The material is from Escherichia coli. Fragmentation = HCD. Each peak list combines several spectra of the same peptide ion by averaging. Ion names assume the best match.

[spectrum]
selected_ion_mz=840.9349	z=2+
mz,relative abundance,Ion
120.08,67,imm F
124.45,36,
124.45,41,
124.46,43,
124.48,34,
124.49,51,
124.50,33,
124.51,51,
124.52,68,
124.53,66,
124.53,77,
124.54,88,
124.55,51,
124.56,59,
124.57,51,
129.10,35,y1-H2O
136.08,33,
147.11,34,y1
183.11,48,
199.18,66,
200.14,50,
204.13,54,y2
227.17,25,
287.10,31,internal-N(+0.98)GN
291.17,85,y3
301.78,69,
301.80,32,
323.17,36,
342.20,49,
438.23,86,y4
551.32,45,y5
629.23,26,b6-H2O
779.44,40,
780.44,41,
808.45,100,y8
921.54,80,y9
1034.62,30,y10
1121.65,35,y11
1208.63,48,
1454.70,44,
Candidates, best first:
- IN(+0.98)GNC(+57.02)SIIGTVIFSGK (prob. 95%)
PTMs: deamidation on N2 and carbamidomethylation on C5; Molecular formula: C73H121N19O24S; Calculated mass: 1679.8553 Da; Intensity explained: 35%; Source protein: Prophage repressor CohE (cohE, P75974); Order not fixed by the main ion series: I1-C5, G9-V11